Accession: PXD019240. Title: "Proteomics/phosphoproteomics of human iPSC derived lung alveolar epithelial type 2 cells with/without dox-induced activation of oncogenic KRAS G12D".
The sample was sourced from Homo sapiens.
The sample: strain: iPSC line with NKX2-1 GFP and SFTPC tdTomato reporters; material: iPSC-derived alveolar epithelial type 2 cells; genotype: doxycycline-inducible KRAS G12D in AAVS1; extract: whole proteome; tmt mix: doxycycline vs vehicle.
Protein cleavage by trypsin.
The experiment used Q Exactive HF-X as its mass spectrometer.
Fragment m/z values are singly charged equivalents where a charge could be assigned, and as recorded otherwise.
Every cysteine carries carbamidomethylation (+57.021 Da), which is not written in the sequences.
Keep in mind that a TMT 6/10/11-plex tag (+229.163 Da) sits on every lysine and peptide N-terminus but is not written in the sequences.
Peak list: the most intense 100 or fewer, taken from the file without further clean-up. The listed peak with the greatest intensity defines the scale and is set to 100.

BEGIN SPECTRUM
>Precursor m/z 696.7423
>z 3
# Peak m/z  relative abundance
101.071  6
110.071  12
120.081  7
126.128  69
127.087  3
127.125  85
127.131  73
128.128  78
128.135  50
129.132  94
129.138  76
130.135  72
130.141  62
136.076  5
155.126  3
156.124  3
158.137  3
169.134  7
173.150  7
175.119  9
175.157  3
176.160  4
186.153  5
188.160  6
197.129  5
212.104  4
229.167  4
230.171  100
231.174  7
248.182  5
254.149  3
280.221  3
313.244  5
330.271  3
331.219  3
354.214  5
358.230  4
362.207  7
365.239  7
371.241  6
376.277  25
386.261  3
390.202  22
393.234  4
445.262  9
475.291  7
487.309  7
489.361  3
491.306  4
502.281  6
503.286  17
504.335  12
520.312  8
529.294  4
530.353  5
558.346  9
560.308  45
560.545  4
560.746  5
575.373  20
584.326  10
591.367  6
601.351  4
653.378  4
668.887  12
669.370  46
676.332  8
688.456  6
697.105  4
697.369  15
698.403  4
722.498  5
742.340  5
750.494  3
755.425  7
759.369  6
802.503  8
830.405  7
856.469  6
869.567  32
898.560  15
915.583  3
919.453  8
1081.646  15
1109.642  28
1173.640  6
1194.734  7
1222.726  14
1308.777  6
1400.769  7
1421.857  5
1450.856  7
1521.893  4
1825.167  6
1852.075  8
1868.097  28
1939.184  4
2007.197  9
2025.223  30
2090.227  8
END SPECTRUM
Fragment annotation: 376.277 y1+ +K, 504.335 y2+ +Q, 575.373 y3+ +A, 688.456 y4+ +L, 802.503 y5+ +N, 915.583 y6+ +L, 393.234 b1+ +Y, 750.494 b2+ +K, 1173.640 b5+ +FM(ox)E, 1400.769 b7+ +LN, 487.309 y2-NH3+, 558.346 y3-NH3+, 898.560 y6-NH3+, 1109.642 b5-CH4SO+, 1222.726 b6-CH4SO+, 365.239 a1+, 722.498 a2+, 869.567 a3+, 101.071 imm. Q, 120.081 imm. F, 136.076 imm. Y, 230.171 intact tag, 126.128 tag reporter, 127.125 tag reporter, 127.131 tag reporter, 128.128 tag reporter, 128.135 tag reporter, 129.132 tag reporter, 129.138 tag reporter, 130.135 tag reporter, 130.141 tag reporter, 231.174 intact tag 13C
Putative IDs:
  YKFM(ox)ELNLAQK, 0.99
Modifications: oxidation on M4
Chemical formula: C88[13C]12H161N18[15N]3O24S
Error: -0.3 ppm
Cleavages seen: 8 of 10
Taxon: Homo sapiens
Measured neutral mass: 2087.205 Da
Order taken from the database: F3-E5